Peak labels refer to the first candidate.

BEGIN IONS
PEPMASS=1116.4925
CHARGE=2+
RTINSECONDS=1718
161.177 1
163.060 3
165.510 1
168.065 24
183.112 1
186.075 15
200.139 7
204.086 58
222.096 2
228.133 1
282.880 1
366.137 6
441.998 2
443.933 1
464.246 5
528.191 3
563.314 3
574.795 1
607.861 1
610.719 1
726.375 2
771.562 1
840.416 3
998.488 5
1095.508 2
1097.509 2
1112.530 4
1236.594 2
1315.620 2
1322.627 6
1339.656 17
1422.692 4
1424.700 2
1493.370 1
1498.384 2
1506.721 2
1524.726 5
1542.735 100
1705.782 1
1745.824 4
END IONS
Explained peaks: [(464.246, "y4"), (563.314, "y5 +V"), (726.375, "y6 +Y"), (840.416, "y7 +N"), (998.488, "y9 +GT"), (1112.530, "y10 +N"), (228.133, "b2 +NI"), (1095.508, "y10-NH3"), (200.139, "a2"), (168.065, "ox HexNAc-2H2O"), (186.075, "ox HexNAc-H2O"), (204.086, "ox HexNAc"), (366.137, "ox HexHexNAc"), (528.191, "ox Hex2HexNAc"), (1339.656, "Y0"), (1542.735, "Y1"), (1745.824, "Y2")]
Top hit: NIN(+892.32)GTNYVSTTR (confidence 90%)
Modified residues: an N-glycan of composition HexNAc2Hex3 on N3 | Calculated monoisotopic mass: 2230.9700 Da | Mass error: +0.2 ppm | Protein: Cathepsin Z (CTSZ, A0A671YI65) | Protein positions: 81-92 | Taxon: Sparus aurata | Precursor neutral mass: 2230.970 Da

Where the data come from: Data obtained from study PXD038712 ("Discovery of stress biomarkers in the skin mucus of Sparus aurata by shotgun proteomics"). The sample comes from Sparus aurata. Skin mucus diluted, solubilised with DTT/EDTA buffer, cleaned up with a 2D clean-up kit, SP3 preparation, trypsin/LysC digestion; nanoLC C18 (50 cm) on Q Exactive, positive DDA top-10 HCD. Sample details: material: skin mucus; treatment: hypoxia. Proteolytic enzyme: trypsin. Spectra from Q Exactive.